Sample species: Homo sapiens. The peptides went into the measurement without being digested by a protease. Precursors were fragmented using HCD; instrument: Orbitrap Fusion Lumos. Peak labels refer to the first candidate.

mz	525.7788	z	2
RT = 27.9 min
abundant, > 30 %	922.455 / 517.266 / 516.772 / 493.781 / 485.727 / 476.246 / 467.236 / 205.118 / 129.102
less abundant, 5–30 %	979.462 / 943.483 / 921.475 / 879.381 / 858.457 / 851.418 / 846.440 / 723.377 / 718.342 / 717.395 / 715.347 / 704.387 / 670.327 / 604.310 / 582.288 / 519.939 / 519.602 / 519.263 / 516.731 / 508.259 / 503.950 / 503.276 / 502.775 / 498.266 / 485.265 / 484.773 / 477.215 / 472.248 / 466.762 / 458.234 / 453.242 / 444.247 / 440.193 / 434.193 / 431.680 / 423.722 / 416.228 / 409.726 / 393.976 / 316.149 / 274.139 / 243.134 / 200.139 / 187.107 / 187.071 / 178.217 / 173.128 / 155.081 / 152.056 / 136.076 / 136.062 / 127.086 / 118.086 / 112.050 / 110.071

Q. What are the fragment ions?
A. y1 +V at 118.09 | y2 +S at 205.12 | y6 at 704.39 | y7 +M[Oxidation] at 851.42 | y8 +A at 922.46 | b2 +KA at 200.14 | b5 +M[Oxidation]EK at 604.31 | b6 +L at 717.40 | b7 +E at 846.44 | b7++ at 423.72 | b8++ +S at 467.24 | y2-H2O at 187.11 | y3-H2O at 316.15 | y8-CH4SO at 858.46 | b8-H2O++ at 458.23 | p-CH4SO++ at 493.78 | p-H2O++ at 516.77 | p-NH3++ at 517.27

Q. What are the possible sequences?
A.
1. KAM[Oxidation]EKLESV | high

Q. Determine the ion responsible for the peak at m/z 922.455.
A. Identity of m/z 922.455: y8 - the last 8 residues (AMEKLESV), charge 1+.

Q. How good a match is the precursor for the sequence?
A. Computed m/z 525.7786, giving +0.3 ppm error.

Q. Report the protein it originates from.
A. Structural maintenance of chromosomes protein 1A (SMC1A, Q14683), residues 1026 to 1034.